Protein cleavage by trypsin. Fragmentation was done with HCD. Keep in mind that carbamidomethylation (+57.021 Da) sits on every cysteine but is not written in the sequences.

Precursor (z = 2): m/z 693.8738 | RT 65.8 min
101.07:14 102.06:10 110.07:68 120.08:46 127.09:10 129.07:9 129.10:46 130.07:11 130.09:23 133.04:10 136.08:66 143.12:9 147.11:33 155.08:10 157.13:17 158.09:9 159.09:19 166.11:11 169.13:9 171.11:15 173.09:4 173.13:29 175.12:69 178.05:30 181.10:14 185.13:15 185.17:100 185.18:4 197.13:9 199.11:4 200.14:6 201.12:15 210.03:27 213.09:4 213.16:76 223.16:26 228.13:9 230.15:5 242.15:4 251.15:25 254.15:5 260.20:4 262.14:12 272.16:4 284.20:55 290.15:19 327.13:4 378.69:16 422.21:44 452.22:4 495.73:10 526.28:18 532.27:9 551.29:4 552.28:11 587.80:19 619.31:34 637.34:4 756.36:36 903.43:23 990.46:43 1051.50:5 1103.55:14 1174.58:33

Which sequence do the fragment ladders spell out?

For precursor m/z 693.8738 and charge 2+: neutral mass 1385.733 Da.

Series: y; read from: C-terminus; start: water plus a proton (19.018):
y1 175.12: +156.10 = R
y2 290.15: +115.03 = D
y4 532.27: +242.12 = possibly E + L/I, or K + N, or N + Q (order not shown)
y5 619.31: +87.04 = S
y6 756.36: +137.05 = H
y7 903.43: +147.07 = F
y8 990.46: +87.03 = S
y9 1103.55: +113.09 = L/I
y10 1174.58: +71.03 = A
Going from the last y ion to the whole peptide (MH+): 212.16 = possibly L/I + V (order not shown)

The b series is read from the N-terminus and starts from a proton (1.007):
b2 213.16: +212.15 = possibly L/I + V (order not shown)
b3 284.20: +71.04 = A

Putting the steps together: (212.15 Da)ALSFHS(242.12 Da)DR. This is not a full sequence. L is written for L/I.

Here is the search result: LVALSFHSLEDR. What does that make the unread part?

The gap of 212.15 is LV, calculated 212.152.
The gap of 242.12 is LE, calculated 242.127.
Peptide mass: 1385.730 Da (calculated).

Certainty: near certain, 99%
Peaks accounted for: 102.06 Imm-E | 110.07 Imm-H | 120.08 Imm-F | 143.12 int VA-CO | 157.13 int AL-CO | 158.09 y1-NH3 | 171.11 int VA | 173.13 int LS-CO | 175.12 y1 | 185.13 int AL | 185.17 a2 | 201.12 int LS | 213.16 b2 | 284.20 b3 | 290.15 y2 | 378.69 y6++ | 452.22 y7++ | 495.73 y8++ | 532.27 y4 | 552.28 y9++ | 587.80 y10++ | 619.31 y5 | 637.34 y11++ | 756.36 y6 | 903.43 y7 | 990.46 y8 | 1103.55 y9 | 1174.58 y10